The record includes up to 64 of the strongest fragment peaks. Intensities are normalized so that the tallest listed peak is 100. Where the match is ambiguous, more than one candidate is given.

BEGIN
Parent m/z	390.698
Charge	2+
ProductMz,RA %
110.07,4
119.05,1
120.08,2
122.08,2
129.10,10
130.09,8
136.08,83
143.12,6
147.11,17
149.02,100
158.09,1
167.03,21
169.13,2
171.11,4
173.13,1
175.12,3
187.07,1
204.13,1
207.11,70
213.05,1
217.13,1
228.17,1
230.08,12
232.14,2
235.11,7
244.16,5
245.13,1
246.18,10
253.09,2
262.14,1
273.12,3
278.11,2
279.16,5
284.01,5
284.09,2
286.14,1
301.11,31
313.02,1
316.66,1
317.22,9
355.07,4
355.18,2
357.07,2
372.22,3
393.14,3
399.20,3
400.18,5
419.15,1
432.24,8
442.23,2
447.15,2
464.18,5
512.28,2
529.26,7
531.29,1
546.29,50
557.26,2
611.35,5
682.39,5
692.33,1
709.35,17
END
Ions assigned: 147.11 is y_1, 246.18 is y_2, 317.22 is y_3, 432.24 is y_4, 546.29 is y_5, 709.35 is y_6, 355.18 is y_6²⁺, 235.11 is b_2, 464.18 is b_4, 129.10 is y_1-H2O, 130.09 is y_1-NH3, 228.17 is y_2-H2O, 529.26 is y_5-NH3, 692.33 is y_6-NH3, 447.15 is b_4-NH3, 207.11 is a_2, 143.12 is int. AV-CO, 171.11 is int. AV, 187.07 is int. DA, 230.08 is int. ND, 278.11 is int. YN, 286.14 is int. DAV, 301.11 is int. NDA, 393.14 is int. YND, 400.18 is int. NDAV, 136.08 is Y immonium
Proposed sequence: AYNDAVK
Confidence: 99%
Other candidates: nothing close
Modified residues: none | Calculated monoisotopic mass: 779.3814 Da | Share of listed intensity explained: 65% | Source protein: Probable cytosol aminopeptidase (pepA, Q2T0C0) | Protein's organism: Burkholderia thailandensis | Neutral mass: 779.381 Da

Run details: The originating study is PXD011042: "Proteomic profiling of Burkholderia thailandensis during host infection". The study covers Homo sapiens and Burkholderia thailandensis. The study applies BONCAT labelling (azidonorleucine incorporated through an engineered methionyl-tRNA synthetase, then biotin click chemistry and streptavidin enrichment) to Burkholderia thailandensis. It profiles the bacterial proteome during infection of A549 human lung epithelial cells and compares it with bacterial monoculture in LB. Input lysates and enriched eluates were analysed, with three biological replicates per condition for the quantitative comparison. Conditions of this sample: extract: total lysate (input); fraction: gel band 9. Proteins were digested with trypsin. The measurements were made on Q Exactive.